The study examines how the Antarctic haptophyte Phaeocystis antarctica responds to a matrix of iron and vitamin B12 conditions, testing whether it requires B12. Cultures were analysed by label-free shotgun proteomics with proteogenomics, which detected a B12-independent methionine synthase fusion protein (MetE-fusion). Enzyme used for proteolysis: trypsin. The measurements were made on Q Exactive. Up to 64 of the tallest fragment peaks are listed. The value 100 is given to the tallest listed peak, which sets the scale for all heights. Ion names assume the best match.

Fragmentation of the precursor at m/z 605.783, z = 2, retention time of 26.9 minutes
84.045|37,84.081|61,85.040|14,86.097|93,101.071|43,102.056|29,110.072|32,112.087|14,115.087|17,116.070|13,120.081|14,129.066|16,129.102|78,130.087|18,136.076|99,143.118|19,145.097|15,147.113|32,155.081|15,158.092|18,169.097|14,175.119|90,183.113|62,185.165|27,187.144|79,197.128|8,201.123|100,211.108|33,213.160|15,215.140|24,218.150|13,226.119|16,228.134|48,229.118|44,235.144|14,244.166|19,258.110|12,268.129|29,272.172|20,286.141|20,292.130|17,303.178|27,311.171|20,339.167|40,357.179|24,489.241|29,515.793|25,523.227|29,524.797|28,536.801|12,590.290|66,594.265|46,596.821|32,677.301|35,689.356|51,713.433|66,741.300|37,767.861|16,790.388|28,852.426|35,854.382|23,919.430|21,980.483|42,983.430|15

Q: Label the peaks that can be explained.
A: {"175.12": "y1+", "523.23": "y4+", "594.27": "y5+", "741.30": "y6+", "854.38": "y7+", "983.43": "y8+", "129.07": "b2+", "228.13": "b3+", "357.18": "b4+", "158.09": "y1-NH3+", "677.30": "y6-CH4SO+", "790.39": "y7-CH4SO+", "919.43": "y8-CH4SO+", "339.17": "b4-H2O+", "101.07": "a2+", "489.24": "int. VEIM[Oxidation]", "84.05": "imm E-H2O", "86.10": "imm L/I", "102.06": "imm E", "112.09": "imm R-NH3"}

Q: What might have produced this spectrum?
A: GAVEIM[Oxidation]ASTC[Carbamidomethyl]R
Assignment confidence: 99%

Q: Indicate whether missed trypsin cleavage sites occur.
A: No site was missed.

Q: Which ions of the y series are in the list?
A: y1, y4, y5, y6, y7 and y8.

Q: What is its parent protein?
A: Pyruvate kinase (PANT1444_LOCUS8040, A0A7S0EFE3), residues 329 to 339 (other genes whose proteins hold it: 1).

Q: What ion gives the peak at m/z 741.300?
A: Identity of m/z 741.300: y6+ - the last 6 residues (MASTCR), charge 1+.